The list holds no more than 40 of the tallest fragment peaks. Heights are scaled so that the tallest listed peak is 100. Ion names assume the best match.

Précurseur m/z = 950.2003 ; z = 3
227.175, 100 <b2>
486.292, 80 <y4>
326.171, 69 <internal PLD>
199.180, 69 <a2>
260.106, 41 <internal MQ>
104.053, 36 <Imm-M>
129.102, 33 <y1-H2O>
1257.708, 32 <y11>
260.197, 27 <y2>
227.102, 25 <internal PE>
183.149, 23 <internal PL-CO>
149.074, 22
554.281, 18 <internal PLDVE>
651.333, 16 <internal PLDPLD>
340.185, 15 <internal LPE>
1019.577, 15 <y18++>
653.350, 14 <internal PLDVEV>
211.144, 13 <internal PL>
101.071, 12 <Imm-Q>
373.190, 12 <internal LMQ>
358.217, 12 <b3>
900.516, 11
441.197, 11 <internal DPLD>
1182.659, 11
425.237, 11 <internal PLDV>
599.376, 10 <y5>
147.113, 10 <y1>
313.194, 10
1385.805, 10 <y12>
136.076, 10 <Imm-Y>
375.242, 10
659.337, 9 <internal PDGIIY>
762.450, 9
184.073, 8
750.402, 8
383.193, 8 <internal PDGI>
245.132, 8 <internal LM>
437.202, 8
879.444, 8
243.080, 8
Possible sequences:
  ILMQPLDPLDVEVKPDGIIYLPEIK - 0.90
PTMs: none
Molecular formula: C133H218N28O38S
Calculated mass: 2847.5708 Da
Precursor error: +2.9 ppm
Source protein: Mitochondrial genome maintenance protein MGM101 (NCU05517, Q7S6S2)
Residues: 184-208
Precursor neutral mass: 2847.579 Da
Stretches of unproven order: Q4-D7, P8-V13, P15-Y20, P22-E23

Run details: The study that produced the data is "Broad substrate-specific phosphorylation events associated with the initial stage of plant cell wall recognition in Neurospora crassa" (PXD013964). This one is from Neurospora crassa. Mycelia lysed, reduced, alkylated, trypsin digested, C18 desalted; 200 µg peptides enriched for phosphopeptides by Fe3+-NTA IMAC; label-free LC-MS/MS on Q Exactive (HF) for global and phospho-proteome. Proteins were digested with trypsin.